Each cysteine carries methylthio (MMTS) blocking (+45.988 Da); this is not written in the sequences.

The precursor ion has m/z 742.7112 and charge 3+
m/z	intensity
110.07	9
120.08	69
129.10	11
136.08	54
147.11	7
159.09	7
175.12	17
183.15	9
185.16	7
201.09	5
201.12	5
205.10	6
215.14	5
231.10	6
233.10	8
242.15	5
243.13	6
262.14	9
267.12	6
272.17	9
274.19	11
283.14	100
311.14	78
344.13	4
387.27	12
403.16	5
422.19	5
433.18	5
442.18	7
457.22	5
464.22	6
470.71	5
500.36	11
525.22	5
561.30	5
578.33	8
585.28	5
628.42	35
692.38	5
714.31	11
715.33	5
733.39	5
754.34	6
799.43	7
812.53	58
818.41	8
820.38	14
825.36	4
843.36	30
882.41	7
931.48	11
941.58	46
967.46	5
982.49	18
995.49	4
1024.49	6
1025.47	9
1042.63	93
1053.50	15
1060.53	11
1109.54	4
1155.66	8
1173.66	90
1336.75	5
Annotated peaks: 147.11: y1 +K | 262.14: y2 +D | 561.30: y4 +WI | 818.41: y6 +EQ | 931.48: y7 +L | 1060.53: y8 +E | 692.38: y11 2+ +PIL | 457.22: b4 | 585.28: b5 +Q | 714.31: b6 +E | 843.36: b7 +E | 422.19: b7 2+ | 470.71: b8 2+ +P | 1053.50: b9 +I | 129.10: y1-H2O | 825.36: b7-H2O | 110.07: imm. H | 120.08: imm. F | 159.09: imm. W
Candidate peptides: {"HTAFQEEPILELEQWIDK": "99%"}
Theoretical neutral mass: 2225.1004 Da
Error: +5.1 ppm
Matched intensity: 22%
Bonds covered: 12 of 17
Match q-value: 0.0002
Source protein: Metabolism of cobalamin associated B (Mmab, A0ABK0L5G5)
Location: 136-153
Measured neutral mass: 2225.112 Da
Residues the ladder does not order: H1-F4, E13-Q14, W15-I16
Probable co-eluting peptide: FYMTEAIQLIVR, 2+, precursor 742.41. Ions: 175.12: y1 | 274.19: y2 | 311.14: b2 | 387.27: y3 | 442.18: b3 | 500.36: y4 | 628.42: y5 | 812.53: y7 | 941.58: y8 | 1042.63: y9 | 1173.66: y10

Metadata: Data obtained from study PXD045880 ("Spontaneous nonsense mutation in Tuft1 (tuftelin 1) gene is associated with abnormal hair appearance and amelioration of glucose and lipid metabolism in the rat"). Sample species: Rattus norvegicus. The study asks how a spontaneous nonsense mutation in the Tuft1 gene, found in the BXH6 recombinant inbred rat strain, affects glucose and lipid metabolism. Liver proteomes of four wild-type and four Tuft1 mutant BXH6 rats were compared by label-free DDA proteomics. Recorded for this sample: strain: BXH6 recombinant inbred; material: liver; genotype: wild type. The protease used was trypsin. Instrument = Orbitrap Exploris 480; fragmentation = HCD.